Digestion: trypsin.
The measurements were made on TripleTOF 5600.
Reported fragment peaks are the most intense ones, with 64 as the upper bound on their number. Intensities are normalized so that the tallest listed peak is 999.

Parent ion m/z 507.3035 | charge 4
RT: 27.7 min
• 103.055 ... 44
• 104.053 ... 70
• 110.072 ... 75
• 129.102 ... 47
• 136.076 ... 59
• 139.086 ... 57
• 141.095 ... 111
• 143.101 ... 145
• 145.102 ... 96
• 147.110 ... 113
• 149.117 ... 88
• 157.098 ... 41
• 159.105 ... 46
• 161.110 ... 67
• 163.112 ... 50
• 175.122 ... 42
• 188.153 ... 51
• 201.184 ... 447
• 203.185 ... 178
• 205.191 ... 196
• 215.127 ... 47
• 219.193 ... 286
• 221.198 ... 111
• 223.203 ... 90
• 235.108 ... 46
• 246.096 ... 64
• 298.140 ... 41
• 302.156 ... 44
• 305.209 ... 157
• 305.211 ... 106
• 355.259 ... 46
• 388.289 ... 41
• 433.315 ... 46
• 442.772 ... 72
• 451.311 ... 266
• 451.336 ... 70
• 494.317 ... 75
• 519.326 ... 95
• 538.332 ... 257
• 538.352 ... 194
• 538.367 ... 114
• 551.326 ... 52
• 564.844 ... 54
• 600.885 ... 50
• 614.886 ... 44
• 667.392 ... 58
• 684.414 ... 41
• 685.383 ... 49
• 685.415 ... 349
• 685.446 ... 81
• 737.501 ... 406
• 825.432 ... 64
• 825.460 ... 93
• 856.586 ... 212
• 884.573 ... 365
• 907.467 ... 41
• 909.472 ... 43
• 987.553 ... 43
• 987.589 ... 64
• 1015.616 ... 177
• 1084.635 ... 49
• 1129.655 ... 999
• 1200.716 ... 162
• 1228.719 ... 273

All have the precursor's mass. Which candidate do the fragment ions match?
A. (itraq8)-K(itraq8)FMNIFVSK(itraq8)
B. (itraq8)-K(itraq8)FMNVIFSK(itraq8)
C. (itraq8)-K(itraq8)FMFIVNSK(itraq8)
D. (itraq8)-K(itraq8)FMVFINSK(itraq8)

B, (itraq8)-K(itraq8)FMNVIFSK(itraq8).

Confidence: very high, 99%
Matched peaks: 1129.66 is b(4), 737.50 is b(1), 884.57 is b(2), 685.42 is y(3), 1228.72 is b(5), 451.31 is y(1), 856.59 is a(2), 538.35 is y(2), 1015.62 is b(3), 305.21 is intact tag, 104.05 is imm M, 667.39 is y(3)-H2O